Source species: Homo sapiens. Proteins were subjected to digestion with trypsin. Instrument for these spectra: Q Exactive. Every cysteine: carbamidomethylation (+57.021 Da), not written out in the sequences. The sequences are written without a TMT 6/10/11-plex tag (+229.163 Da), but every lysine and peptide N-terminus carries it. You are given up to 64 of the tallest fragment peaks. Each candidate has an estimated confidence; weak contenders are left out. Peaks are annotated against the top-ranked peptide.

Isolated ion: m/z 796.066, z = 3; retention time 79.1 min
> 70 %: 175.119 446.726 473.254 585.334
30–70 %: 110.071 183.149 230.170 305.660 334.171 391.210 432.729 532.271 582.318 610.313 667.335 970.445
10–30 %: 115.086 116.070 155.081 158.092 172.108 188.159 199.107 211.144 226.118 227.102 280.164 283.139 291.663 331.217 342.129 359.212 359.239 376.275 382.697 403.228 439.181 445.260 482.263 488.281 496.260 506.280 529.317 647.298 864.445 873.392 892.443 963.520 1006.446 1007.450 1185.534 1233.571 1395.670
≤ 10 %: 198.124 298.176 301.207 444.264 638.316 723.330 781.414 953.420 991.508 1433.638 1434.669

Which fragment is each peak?
imm(H) 110.071 | internal-GP 155.081 | y(1)-17 158.092 | y(1) 175.119 | internal-PL-28 183.149 | internal-PQ-28 198.124 | internal-PE-28 199.107 | internal-PL 211.144 | internal-PQ 226.118 | internal-PE 227.102 | cleaved tag 230.170 | internal-PLS-18 280.164 | internal-GPQ 283.139 | internal-PLS 298.176 | b(4)^2 305.660 | b(5)^2 334.171 | internal-PED 342.129 | b(6)^2 382.697 | y(3) 403.228 | internal-PPED 439.181 | a(3) 445.260 | b(7)^2 446.726 | b(3) 473.254 | b(8)^2 496.260 | y(4) 532.271 | a(4) 582.318 | b(4) 610.313 | y(5) 647.298 | b(5) 667.335 | a(7) 864.445 | y(7) 873.392 | b(7) 892.443 | y(8)-17 953.420 | a(8) 963.520 | y(8) 970.445 | b(8) 991.508 | y(10) 1185.534 | y(12) 1395.670

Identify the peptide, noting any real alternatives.
GGEHGPQVPLSQPPEDELDR (99%)
Another precursor seems to contribute: EFCGPADPEIAR, 2+, precursor 795.89. Ions: y(3) 359.239 | y(4) 488.281 | b(2) 506.280 | y(5) 585.334 | b(4) 723.330 | b(7) 1006.446